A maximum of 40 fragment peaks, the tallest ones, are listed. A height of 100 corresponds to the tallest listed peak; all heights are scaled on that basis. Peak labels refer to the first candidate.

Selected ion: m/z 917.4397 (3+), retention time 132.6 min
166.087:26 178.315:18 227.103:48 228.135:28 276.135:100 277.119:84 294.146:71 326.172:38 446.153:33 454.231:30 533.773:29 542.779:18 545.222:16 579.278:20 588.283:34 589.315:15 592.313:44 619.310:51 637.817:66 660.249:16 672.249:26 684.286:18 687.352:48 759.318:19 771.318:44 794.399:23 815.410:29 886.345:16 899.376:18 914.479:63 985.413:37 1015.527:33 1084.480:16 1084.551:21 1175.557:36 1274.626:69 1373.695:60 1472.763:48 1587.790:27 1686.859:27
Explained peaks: 166.087 -> y1, 294.146 -> y2, 619.310 -> y5, 589.315 -> b5, 815.410 -> b7, 914.479 -> b8, 1015.527 -> b9, 1175.557 -> b10, 588.283 -> b10 2+, 1274.626 -> b11, 637.817 -> b11 2+, 1373.695 -> b12, 687.352 -> b12 2+, 1472.763 -> b13, 1587.790 -> b14, 794.399 -> b14 2+, 1686.859 -> b15, 276.135 -> y2-H2O, 277.119 -> y2-NH3, 579.278 -> b10-H2O 2+, 227.103 -> internal PE, 228.135 -> internal VQ, 326.172 -> internal PEV, 446.153 -> internal SQDD, 454.231 -> internal PEVQ
Match: MISRTPEVTC[+57.0215]VVVDVSQDDPEVQF, probability 99%
Modified residues: carbamidomethylation on C10; Elemental formula: C117H188N30O42S2; Matched intensity: 76%; Bonds covered: 13 of 23; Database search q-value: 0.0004; Measured neutral mass: 2749.297 Da; Residues whose order the peaks leave open: M1-T5, P6-E7, S16-D19, P20-V22

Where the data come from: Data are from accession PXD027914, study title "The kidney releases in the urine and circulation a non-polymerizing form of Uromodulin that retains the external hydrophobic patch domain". The sample was sourced from Homo sapiens. Experimental condition: method: Orbitrap Fusion Lumos, chymotrypsin digest, EThcD. The protease here was chymotrypsin. The technique used to fragment the peptides was HCD.